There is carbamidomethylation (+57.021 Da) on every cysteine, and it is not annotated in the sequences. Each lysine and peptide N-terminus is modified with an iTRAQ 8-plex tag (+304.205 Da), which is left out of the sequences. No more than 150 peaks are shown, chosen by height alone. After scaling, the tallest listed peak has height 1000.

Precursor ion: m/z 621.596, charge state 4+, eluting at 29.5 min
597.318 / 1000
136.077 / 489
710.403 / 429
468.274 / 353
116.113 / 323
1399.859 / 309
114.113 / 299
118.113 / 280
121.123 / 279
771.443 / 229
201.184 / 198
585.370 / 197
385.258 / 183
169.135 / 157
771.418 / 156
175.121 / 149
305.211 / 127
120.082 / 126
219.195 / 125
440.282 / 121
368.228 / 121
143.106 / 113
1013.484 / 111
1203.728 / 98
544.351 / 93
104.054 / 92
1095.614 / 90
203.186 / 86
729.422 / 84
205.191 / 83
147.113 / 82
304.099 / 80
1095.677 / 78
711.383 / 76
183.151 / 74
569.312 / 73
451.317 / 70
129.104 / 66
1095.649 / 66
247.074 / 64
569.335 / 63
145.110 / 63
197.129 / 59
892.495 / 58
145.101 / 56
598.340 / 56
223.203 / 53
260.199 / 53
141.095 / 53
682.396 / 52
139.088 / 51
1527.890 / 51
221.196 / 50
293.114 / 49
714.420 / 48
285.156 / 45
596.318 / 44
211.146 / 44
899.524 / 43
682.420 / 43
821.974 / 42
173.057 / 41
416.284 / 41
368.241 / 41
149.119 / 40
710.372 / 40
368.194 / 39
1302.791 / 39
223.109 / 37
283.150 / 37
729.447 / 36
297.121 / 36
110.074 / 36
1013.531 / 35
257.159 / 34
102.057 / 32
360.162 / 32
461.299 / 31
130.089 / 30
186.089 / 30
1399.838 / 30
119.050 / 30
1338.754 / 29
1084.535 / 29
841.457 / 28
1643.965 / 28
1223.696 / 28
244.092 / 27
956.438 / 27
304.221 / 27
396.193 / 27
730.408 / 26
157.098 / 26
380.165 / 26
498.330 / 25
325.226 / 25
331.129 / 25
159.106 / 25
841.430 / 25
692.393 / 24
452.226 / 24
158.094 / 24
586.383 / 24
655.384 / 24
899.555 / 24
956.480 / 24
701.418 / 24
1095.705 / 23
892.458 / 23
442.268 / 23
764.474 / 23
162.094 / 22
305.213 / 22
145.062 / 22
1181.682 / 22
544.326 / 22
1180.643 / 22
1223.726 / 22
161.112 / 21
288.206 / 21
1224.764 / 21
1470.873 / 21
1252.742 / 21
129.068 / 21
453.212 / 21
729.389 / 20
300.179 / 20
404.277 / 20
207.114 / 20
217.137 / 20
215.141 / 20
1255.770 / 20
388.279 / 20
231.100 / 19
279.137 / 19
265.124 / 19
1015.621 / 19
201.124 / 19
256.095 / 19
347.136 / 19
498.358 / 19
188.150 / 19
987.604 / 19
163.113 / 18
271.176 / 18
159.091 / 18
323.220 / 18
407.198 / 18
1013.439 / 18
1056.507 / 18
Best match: YEIMDGAPVKGESIPIR
How sure: 99%
Competing matches: none in contention
Monoisotopic mass: 2482.3715 Da; Backbone bonds with an ion: 16 of 16; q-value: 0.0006; Protein: VPS26, retromer complex component A (VPS26A, A0ABI7Y685); Position in protein: 266-282; Observed mass: 2482.355 Da
What each peak is:
104.05	imm M
114.11	reporter ion
116.11	reporter ion
118.11	reporter ion
136.08	imm Y
145.06	internal DG-CO
158.09	y(1)-NH3+
169.14	internal PV-CO
173.06	internal DG
175.12	y(1)+
197.13	internal PV
201.12	internal SI
211.15	internal IP
244.09	internal DGA
247.07	internal MD
271.18	y(2)-NH3+
288.21	y(2)+
304.10	internal MDG
305.21	tag ion
368.23	y(3)-NH3+
385.26	y(3)+
440.28	a(1)+
468.27	b(1)+
498.33	y(4)+
569.34	a(2)+
585.37	y(5)+
597.32	b(2)+
682.40	a(3)+
692.39	b(3)-H2O+
710.40	b(3)+
714.42	y(6)+
764.47	y(12)++
771.44	y(7)+
821.97	y(13)++
841.43	b(4)+
956.48	b(5)+
1013.48	b(6)+
1084.54	b(7)+
1203.73	y(8)+
1302.79	y(9)+
1399.86	y(10)+
1470.87	y(11)+
1527.89	y(12)+

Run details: The origin of the sample is Felis catus. Recorded for this sample: time: 7 days post-infection. The sample was digested using trypsin. The instrument was TripleTOF 5600.